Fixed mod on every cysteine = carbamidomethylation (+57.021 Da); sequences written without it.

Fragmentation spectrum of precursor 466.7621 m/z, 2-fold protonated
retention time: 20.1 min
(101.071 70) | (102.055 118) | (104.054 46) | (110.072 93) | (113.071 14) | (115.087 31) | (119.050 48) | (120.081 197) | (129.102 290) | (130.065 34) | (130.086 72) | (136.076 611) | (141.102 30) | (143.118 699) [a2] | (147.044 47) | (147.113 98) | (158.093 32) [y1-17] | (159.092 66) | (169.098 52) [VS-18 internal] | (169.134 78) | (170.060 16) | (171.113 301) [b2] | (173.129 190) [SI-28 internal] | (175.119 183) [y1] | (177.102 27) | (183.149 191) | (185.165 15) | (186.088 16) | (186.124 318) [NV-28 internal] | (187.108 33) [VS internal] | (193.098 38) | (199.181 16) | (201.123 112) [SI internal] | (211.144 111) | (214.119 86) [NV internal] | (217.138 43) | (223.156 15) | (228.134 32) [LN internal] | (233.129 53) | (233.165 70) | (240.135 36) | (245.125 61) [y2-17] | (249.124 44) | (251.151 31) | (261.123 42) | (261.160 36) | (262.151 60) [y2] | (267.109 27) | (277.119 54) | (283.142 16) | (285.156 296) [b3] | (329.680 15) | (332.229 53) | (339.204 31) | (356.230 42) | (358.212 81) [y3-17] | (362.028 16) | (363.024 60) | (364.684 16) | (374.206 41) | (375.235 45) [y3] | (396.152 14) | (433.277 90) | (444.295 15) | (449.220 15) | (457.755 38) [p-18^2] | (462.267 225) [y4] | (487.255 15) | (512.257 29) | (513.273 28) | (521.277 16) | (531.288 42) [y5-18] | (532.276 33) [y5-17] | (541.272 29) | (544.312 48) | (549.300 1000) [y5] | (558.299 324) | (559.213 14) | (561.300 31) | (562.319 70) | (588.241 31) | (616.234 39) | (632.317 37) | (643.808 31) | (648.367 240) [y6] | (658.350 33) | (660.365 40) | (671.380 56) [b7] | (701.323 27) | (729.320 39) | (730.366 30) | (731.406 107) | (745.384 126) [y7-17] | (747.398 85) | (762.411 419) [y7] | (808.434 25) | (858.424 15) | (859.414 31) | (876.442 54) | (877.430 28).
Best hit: GLNVSSISR
Probability: 99%
Formula: C38H69N13O14; Matched intensity: 51%; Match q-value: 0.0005; Protein match: SAP domain-containing ribonucleoprotein (SARNP, P82979); Protein positions: 158-166; Protein's organism: Homo sapiens; Neutral mass: 931.510 Da

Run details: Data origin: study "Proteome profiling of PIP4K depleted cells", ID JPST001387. Species of origin: Homo sapiens. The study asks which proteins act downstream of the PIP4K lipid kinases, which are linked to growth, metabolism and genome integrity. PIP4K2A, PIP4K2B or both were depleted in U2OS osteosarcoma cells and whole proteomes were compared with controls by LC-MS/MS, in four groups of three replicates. Conditions of this sample: strain: U2OS; material: cells. Digestion protease: trypsin. Spectrometer: Q Exactive.